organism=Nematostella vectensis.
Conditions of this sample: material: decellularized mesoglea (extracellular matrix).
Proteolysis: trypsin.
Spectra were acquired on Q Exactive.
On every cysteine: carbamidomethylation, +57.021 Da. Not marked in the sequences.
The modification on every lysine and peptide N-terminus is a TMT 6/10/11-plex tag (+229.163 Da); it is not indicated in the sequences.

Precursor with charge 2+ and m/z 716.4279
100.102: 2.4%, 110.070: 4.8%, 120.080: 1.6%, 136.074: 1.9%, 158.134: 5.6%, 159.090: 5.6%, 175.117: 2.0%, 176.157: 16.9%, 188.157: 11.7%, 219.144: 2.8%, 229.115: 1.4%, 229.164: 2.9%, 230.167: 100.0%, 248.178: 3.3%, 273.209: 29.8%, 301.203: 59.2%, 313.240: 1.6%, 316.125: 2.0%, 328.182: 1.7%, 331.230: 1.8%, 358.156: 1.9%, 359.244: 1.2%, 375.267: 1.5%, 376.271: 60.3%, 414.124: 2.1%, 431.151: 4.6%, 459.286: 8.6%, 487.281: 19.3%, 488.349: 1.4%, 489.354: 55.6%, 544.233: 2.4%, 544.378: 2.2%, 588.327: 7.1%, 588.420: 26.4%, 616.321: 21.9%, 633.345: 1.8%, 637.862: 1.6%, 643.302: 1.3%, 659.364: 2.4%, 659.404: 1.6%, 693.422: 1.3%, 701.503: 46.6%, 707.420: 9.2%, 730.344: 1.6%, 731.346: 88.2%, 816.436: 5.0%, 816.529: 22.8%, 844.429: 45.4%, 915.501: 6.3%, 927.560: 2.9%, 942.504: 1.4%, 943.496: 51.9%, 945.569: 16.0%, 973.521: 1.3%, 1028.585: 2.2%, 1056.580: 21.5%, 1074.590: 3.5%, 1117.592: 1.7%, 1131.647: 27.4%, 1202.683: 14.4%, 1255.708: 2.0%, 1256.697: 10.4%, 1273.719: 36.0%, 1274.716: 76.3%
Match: AWEDLVLK (secure)
Modified residues: only the fixed ones | Molecular formula: C62[13C]8H112N12[15N]2O17 | Error: -8.8 ppm | Bond coverage: 7 of 7 | From protein: Maestro heat-like repeat-containing protein family member 1 (NEMVEDRAFT_v1g89449, A7RPZ1) | Position in protein: 487-494 | Organism: Nematostella vectensis | Residues the ladder does not order: none
Peak identities: 230.17 intact tag, 731.35 b4, 376.27 y1, 301.20 b1, 489.35 y2, 943.50 b6, 701.50 y4, 844.43 b5, 273.21 a1, 1131.65 y7, 588.42 y3, 816.53 y5, 616.32 b3, 1056.58 b7, 487.28 b2, 945.57 y6, 707.42 prec-H2O^2+, 459.29 a2, 588.33 a3, 915.50 a6, 159.09 Imm-W, 816.44 a5, 431.15 int(WED), 927.56 y6-H2O, 544.23 int(WEDL), 1028.59 a7, 316.13 int(WE), 358.16 int(EDL), 328.18 int(DLV), 229.12 int(DL), 359.24 y1-NH3